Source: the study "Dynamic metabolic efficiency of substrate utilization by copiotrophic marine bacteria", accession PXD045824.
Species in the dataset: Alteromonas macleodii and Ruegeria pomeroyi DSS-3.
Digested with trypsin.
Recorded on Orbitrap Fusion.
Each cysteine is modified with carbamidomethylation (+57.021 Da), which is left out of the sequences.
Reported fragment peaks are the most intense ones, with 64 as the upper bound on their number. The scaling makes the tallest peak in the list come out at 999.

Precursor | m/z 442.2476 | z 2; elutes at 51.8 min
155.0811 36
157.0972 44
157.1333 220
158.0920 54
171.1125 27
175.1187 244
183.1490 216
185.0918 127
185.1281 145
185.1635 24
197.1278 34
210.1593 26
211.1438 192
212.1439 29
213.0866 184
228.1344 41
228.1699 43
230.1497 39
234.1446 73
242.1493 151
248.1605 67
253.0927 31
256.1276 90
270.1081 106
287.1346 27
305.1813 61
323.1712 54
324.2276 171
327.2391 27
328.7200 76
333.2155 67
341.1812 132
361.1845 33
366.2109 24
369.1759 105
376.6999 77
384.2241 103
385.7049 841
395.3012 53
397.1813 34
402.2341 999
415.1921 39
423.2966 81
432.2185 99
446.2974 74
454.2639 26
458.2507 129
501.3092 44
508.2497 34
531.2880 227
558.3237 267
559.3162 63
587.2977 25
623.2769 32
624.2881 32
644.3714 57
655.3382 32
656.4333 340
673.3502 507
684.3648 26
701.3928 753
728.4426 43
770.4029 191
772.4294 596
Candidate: LPDGVPGTK
Conf.: confident, 99%
Modified residues: none; Molecular formula: C39H66N10O13; Precursor error: -0.5 ppm; Intensity explained: 51%; Bonds covered: 6 of 8; Taxon: Ruegeria pomeroyi; Order not shown by the fragments: G4-V5, T8-K9
Assignments: 155.0811: PG internal, 157.0972: GV internal, 183.1490: a2, 185.0918: PD-CO internal, 197.1278: VP internal, 211.1438: b2, 213.0866: PD internal, 230.1497: y2-H2O, 242.1493: y5-H2O^2, 248.1605: y2, 256.1276: PGT internal, 270.1081: PDG internal, 305.1813: y3, 369.1759: PDGV internal, 376.6999: y8-H2O^2, 384.2241: y4-H2O, 385.7049: y8^2, 402.2341: y4, 558.3237: y6, 655.3382: y7-H2O, 673.3502: y7, 770.4029: y8